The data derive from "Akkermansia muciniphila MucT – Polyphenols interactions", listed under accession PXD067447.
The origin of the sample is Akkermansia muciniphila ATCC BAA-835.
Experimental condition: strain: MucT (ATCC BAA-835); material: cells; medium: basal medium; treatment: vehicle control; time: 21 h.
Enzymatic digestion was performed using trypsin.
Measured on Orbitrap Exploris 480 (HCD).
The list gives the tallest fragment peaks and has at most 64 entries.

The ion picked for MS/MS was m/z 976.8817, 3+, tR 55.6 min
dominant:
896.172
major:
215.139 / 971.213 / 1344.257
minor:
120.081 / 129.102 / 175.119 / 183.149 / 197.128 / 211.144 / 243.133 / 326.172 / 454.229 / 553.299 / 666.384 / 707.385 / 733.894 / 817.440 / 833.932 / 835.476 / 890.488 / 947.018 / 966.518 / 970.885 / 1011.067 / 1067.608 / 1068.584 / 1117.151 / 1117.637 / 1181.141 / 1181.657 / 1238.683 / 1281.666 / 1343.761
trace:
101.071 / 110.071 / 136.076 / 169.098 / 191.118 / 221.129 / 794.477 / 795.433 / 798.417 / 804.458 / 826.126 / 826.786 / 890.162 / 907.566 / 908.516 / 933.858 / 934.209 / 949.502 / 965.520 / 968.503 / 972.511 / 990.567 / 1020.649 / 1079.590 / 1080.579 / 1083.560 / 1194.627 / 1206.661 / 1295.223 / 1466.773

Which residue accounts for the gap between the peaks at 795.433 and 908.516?
Gap: 113.083 | Match: leucine or isoleucine (L/I) | Residue mass: 113.084

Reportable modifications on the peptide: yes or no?
No, there is none to report.

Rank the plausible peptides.
EIPLDQVLKILAEGKSDLMKGFISQR (prob. 99%)

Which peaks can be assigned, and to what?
[(896.172, "y24+++"), (1344.257, "y24++ iso1"), (215.139, "a2"), (971.213, "precursor-NH3+++"), (1343.761, "y24++"), (890.488, "y16++"), (1067.608, "y19++"), (707.385, "y6"), (835.476, "y7"), (1011.067, "y18++"), (970.885, "precursor-H2O+++"), (120.081, "immonium F"), (326.172, "PLD internal"), (1238.683, "y22++"), (553.299, "PLDQV internal"), (1281.666, "y11"), (947.018, "y17++"), (454.229, "PLDQ internal"), (243.133, "b2"), (966.518, "y8"), (833.932, "y15++"), (183.149, "IP-CO internal"), (733.894, "y13++"), (1117.151, "y20++"), (175.119, "y1"), (666.384, "PLDQVL internal"), (211.144, "IP internal"), (1079.590, "y9"), (1194.627, "y10"), (101.071, "immonium Q"), (1295.223, "y23++"), (795.433, "b7"), (908.516, "b8"), (949.502, "y8-NH3"), (798.417, "y14++"), (1466.773, "y13")]